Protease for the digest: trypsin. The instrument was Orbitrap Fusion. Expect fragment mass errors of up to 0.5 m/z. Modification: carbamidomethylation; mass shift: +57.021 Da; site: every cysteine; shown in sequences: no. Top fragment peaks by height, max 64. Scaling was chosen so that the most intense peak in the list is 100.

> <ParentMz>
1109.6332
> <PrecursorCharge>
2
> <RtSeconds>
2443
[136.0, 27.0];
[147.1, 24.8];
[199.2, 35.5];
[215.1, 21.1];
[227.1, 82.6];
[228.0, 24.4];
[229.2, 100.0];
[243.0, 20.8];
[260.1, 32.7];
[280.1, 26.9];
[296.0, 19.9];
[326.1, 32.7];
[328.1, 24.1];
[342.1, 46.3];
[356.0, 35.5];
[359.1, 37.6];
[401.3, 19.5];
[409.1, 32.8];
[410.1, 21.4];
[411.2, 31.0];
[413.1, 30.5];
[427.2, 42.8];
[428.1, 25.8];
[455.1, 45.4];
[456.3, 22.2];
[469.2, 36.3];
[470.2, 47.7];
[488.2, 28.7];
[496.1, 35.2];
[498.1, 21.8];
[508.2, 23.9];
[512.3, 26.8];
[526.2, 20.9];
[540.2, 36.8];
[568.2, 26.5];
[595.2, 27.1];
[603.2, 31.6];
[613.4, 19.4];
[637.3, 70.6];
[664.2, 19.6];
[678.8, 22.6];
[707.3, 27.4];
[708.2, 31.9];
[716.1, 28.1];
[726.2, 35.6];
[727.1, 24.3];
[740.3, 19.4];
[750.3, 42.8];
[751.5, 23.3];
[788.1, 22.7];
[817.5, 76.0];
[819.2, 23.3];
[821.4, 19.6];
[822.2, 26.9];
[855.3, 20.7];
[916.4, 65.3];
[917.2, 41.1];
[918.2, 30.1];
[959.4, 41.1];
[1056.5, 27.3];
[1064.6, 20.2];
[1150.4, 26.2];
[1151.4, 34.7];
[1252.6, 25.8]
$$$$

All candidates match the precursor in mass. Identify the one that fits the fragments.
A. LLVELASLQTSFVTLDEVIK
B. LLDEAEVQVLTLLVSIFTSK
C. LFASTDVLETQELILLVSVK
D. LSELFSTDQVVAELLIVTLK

A, namely LLVELASLQTSFVTLDEVIK. How many b and y ions match? 14 for A, 4 for B, 1 for C and 2 for D.

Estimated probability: 99%
What each peak is:
b2 227.1
y7 817.5
y8 916.4
b4 455.1
a4 427.2
y8 isotope 917.2
y3 359.1
a5 540.2
b7 726.2
a2 199.2
y2 260.1
b3 326.1
b7-H2O 708.2
y5 603.2
y4 488.2
y6 716.1
b5 568.2
y10 1150.4
y1 147.1
y2-NH3 243.0
b8-H2O 821.4